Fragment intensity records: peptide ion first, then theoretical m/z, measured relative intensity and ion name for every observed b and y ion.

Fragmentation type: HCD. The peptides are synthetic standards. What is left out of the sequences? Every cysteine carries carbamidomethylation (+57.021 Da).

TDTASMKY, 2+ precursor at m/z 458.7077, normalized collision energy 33
182.081	480	y1+
217.082	999	b2+
310.176	819	y2+
318.130	150	b3+
408.184	160	y7++
441.217	180	y3+
528.249	450	y4+
599.286	270	y5+
700.333	440	y6+
815.360	170	y7+

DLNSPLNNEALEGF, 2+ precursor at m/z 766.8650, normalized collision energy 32
166.086	999	y1+
223.108	659	y2+
229.118	220	b2+
343.161	160	b3+
352.150	100	y3+
430.193	140	b4+
465.234	50	y4+
536.271	20	y5+
640.330	50	b6+
754.373	30	b7+
868.416	50	b8+
997.458	90	b9+
1068.496	110	b10+
1103.537	30	y10+
1181.580	40	b11+

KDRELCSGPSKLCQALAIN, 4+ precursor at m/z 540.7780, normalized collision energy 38
133.061	999	y1+
244.129	20	b2+
246.145	60	y2+
321.682	10	b5++
401.697	50	b6++
445.213	30	b7++
473.724	70	b8++
511.250	10	b13+++
522.251	30	b9++
529.273	30	b4+
553.936	30	b14+++
565.767	50	b10++
577.615	40	b15+++
629.814	50	b11++
642.357	30	b5+
686.356	70	b12++
766.371	30	b13++
802.388	40	b6+
830.401	60	b14++
865.919	160	b15++
889.420	30	b7+
922.461	30	b16++
946.441	50	b8+
957.980	30	b17++
958.988	20	y17++
1130.526	20	b10+
1258.621	10	b11+